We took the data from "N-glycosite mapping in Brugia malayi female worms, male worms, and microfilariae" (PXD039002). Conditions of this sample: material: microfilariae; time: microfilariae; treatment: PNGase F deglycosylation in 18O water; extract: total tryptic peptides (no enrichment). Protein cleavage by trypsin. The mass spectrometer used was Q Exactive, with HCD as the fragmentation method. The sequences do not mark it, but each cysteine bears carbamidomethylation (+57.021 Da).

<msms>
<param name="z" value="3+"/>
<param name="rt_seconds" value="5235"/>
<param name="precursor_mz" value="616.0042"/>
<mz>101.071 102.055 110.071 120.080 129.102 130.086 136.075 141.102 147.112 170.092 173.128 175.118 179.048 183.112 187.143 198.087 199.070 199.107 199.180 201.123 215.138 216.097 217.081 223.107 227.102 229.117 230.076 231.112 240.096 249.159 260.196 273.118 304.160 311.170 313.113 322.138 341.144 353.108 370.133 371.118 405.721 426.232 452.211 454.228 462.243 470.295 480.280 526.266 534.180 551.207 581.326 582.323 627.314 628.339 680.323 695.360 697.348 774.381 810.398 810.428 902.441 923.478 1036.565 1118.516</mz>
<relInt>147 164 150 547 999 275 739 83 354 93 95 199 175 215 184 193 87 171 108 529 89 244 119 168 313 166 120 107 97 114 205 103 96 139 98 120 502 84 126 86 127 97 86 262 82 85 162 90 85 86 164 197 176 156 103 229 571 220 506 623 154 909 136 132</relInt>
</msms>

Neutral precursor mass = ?
Taking the proton mass 1.00728 off the m/z and then multiplying by 3 gives 1844.991 Da.

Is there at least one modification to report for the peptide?
No, none.

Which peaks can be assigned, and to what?
147.112,y1
260.196,y2
480.280,y4
581.326,y5
810.398,y7
923.478,y8
462.243,y8^2
1036.565,y9
229.117,b2
697.348,b6
810.428,b7
405.721,b7^2
129.102,y1-H2O
130.086,y1-NH3
680.323,b6-NH3
201.123,a2
198.087,internal-NT-H2O
199.107,internal-PE-CO
216.097,internal-NT
227.102,internal-PE
230.076,internal-DN
273.118,internal-NTG
322.138,internal-TGY
341.144,internal-PEN
454.228,internal-PENL
102.055,immonium E
136.075,immonium Y

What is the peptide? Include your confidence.
* DLKPENLLIDNTGYIK | very strong, 99%

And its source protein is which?
cAMP-dependent protein kinase catalytic subunit (Bma-kin-1, A0A4E9FJ30), residues 304 to 319.

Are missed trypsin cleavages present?
No, none.

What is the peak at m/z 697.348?
m/z 697.348: b6, the first 6 residues (DLKPEN), charge 1+.